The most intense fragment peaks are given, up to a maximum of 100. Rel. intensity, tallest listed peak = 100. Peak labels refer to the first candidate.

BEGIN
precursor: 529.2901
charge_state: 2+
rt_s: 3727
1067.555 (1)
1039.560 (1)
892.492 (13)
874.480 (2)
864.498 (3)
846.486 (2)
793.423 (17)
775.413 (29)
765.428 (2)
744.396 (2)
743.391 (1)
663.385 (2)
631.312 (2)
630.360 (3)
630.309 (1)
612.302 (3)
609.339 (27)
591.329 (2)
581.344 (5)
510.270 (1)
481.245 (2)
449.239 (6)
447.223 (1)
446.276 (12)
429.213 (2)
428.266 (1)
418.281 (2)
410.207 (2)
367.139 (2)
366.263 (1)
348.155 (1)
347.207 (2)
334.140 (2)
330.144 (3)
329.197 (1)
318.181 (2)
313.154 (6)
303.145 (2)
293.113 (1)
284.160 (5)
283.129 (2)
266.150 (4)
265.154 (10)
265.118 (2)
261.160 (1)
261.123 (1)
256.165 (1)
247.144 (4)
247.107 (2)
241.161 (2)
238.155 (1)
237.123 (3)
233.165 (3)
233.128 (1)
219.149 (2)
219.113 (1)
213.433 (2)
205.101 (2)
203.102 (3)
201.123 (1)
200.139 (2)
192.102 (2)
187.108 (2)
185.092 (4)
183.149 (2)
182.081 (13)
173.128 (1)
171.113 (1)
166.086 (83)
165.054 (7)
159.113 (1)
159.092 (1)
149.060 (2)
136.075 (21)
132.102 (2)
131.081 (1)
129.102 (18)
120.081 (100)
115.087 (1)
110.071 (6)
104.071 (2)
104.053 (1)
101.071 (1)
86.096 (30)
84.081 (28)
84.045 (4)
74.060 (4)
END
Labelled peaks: 166.086 [y1 +F]; 265.154 [y2 +V]; 449.239 [y4 +PS]; 612.302 [y5 +Y]; 200.139 [b2 +KA]; 347.207 [b3 +F]; 446.276 [b4 +V]; 609.339 [b5 +Y]; 793.423 [b7 +PS]; 892.492 [b8 +V]; 247.144 [y2-H2O]; 329.197 [b3-H2O]; 428.266 [b4-H2O]; 591.329 [b5-H2O]; 775.413 [b7-H2O]; 874.480 [b8-H2O]; 418.281 [a4]; 581.344 [a5]; 765.428 [a7]; 864.498 [a8]; 159.113 [internal-SV-CO]; 185.092 [internal-PS]; 187.108 [internal-SV]; 219.113 [internal-AF]; 233.128 [internal-YP-CO]; 261.123 [internal-YP]; 266.150 [internal-PSV-H2O]; 284.160 [internal-PSV]; 318.181 [internal-AFV]; 330.144 [internal-YPS-H2O]; 348.155 [internal-YPS]; 410.207 [internal-FVY]; 447.223 [internal-VYPS]; 481.245 [internal-AFVY]; 84.081 [imm(K-NH3)]; 120.081 [imm(F)]; 136.075 [imm(Y)]
Match: KAFVYPSVF (confident, 99%)
Matched intensity: 72% | Bond coverage: 6 of 8 | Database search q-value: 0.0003 | Order taken from the database: K1-A2, P6-S7

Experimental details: Species listed for the study: Homo sapiens and Human immunodeficiency virus 1. Experimental condition: strain: CD4.221-C*12:02; material: B lymphoblastoid cells; treatment: HIV-1 NL4-3 PolV472A infection; genotype: virus Pol V472A mutant; time: 3 days post infection; extract: HLA class I peptides (W6/32 immunoprecipitation); fraction: even fraction pool. These are peptides measured without any protease digest. Analysis was carried out on Q Exactive HF.